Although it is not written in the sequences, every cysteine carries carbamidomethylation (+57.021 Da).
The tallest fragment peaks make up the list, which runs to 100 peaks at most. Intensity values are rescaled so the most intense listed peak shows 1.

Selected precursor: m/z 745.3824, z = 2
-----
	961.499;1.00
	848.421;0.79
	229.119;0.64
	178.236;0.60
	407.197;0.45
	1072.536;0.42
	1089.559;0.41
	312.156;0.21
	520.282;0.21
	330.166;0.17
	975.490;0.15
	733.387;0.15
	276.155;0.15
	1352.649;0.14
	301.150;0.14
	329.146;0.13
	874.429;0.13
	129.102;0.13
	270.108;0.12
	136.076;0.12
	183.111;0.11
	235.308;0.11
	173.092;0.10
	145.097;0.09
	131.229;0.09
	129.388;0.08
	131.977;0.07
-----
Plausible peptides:
* LDTAQIDNVLMEK (confident, 99%)
Molecular formula: C63H108N16O23S
Calculated monoisotopic mass: 1488.7494 Da
Precursor error: +0.6 ppm
Explained intensity: 75%
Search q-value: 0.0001
Observed mass: 1488.750 Da
Ions assigned: y2 276.16, y3 407.20, y4 520.28, y6 733.39, y7 848.42, y8 961.50, y9 1089.56, b2 229.12, b3 330.17, y1-H2O 129.10, y9-NH3 1072.54, b3-H2O 312.16, int TA-CO 145.10, int TA 173.09, int TAQ 301.15, int DNV 329.15

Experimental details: The study covers Spodoptera frugiperda and Trichoplusia ni. The sample: strain: High Five; material: cells; extract: tryptic peptides, high pH reversed-phase prefractionated; method: MaxQuant Andromeda peak list, HCD FTMS. Digested with trypsin. Charge deconvolution was applied to those fragments whose charge was readable.